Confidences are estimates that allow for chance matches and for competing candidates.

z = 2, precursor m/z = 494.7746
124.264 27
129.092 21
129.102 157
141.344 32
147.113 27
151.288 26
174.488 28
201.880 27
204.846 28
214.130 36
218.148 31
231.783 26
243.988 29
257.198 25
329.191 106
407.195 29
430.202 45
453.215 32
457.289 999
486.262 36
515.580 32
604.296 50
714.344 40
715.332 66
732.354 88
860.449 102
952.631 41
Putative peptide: KKQEEQAK [99%]
Elemental formula: C41H73N13O15 | Monoisotopic mass: 987.5349 Da | Precursor mass error: -0.3 ppm | Organism: Homo sapiens | Stretches of unproven order: E4-Q6
Annotation:
124.264 27 none
129.092 21 none
129.102 157 y1-H2O
141.344 32 none
147.113 27 y1
151.288 26 none
174.488 28 none
201.880 27 none
204.846 28 none
214.130 36 none
218.148 31 y2
231.783 26 none
243.988 29 none
257.198 25 b2
329.191 106 none
407.195 29 none
430.202 45 none
453.215 32 none
457.289 999 none
486.262 36 prec-NH3++
515.580 32 none
604.296 50 y5
714.344 40 y6-H2O
715.332 66 y6-NH3
732.354 88 y6
860.449 102 y7
952.631 41 none

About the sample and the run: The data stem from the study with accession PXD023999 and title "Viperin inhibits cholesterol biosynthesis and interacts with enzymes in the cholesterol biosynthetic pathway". Source species: Homo sapiens. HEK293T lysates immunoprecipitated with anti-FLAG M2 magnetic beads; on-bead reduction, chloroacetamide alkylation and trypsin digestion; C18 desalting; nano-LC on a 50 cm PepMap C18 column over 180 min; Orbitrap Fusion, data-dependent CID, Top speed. Sample conditions: strain: HEK293T; material: cells; genotype: 3x-FLAG-viperin overexpression; treatment: anti-FLAG pull-down; extract: anti-FLAG immunoprecipitation. Cleaved with trypsin. The fragmentation method was HCD, and the measurements were made on Orbitrap Fusion.